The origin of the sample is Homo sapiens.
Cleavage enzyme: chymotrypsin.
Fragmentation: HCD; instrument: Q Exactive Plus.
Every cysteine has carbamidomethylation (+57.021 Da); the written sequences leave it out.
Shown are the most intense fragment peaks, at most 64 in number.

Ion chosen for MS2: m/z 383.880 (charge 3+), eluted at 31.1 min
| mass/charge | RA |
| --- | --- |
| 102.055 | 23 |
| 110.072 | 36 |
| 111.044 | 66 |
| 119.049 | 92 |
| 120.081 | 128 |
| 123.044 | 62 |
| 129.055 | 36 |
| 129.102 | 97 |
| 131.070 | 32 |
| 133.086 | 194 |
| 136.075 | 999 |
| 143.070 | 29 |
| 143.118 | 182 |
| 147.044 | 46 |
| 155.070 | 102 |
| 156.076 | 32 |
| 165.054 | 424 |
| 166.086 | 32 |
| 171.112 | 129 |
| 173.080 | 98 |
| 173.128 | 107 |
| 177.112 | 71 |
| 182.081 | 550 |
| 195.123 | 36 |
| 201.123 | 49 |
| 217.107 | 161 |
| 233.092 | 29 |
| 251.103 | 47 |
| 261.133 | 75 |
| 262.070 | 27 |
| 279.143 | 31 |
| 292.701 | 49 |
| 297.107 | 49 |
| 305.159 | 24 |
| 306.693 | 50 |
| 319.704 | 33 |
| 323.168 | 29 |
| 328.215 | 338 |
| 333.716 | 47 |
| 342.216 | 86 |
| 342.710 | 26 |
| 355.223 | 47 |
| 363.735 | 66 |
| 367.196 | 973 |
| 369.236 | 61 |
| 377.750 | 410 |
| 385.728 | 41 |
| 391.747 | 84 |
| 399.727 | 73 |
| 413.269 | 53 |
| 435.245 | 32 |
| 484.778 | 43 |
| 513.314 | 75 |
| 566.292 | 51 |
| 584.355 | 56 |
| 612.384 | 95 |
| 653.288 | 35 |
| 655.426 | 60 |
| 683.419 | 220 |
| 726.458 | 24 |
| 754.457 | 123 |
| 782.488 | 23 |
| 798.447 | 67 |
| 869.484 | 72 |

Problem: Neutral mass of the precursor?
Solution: Neutral mass = 3 × (m/z − 1.00728) = 1148.618 Da.

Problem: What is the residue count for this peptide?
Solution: A total of 10 residues.

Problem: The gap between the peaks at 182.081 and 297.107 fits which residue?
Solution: It works out to 115.026, which fits aspartate (D) (residue mass 115.027).

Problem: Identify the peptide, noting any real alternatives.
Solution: RVKEVAVADY
Match probability: 0.99

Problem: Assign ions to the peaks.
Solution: 102.055: Imm-E | 120.081: b(2)-NH3++ | 136.075: Imm-Y | 182.081: y(1) | 297.107: y(2) | 306.693: b(5)++ | 342.216: b(6)++ | 391.747: b(7)++ | 484.778: b(9)++ | 513.314: b(4) | 612.384: b(5) | 655.426: a(6) | 683.419: b(6) | 782.488: b(7)

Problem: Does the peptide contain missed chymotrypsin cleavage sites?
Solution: No.

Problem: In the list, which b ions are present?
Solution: b4, b5, b6, b7 and b9.